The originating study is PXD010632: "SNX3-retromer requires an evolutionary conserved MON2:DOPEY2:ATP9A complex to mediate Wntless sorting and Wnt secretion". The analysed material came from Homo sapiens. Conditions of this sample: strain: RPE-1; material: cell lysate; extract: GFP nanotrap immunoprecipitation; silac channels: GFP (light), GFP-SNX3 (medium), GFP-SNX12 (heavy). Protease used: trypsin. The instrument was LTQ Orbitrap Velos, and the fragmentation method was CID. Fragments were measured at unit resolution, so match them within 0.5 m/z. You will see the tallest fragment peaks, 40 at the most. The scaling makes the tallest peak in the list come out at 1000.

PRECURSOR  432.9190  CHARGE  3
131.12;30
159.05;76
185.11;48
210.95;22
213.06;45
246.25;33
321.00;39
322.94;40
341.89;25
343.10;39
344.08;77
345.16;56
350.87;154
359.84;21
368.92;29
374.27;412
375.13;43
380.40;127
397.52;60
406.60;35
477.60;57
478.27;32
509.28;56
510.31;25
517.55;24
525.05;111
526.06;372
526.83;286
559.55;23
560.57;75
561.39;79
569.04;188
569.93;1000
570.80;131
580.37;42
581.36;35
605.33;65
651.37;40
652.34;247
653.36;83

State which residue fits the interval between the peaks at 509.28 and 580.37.
The interval measures 71.09 and matches alanine (A), residue mass 71.04.

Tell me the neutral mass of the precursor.
The expression (m/z − 1.00728) × 3 evaluates to 1295.735 Da.

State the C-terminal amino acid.
Lysine, i.e. K.

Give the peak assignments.
131.12 a2
159.05 b2
343.10 b4
380.40 y3 or y10^3
509.28 y4
510.31 y4 iso1
525.05 b10^2
569.93 y10^2
580.37 y5
605.33 y11^2

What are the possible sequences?
1. SASPFNLAEK(+4.03)PK(+4.03) (99%)

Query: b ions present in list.
b2, b4 and b10.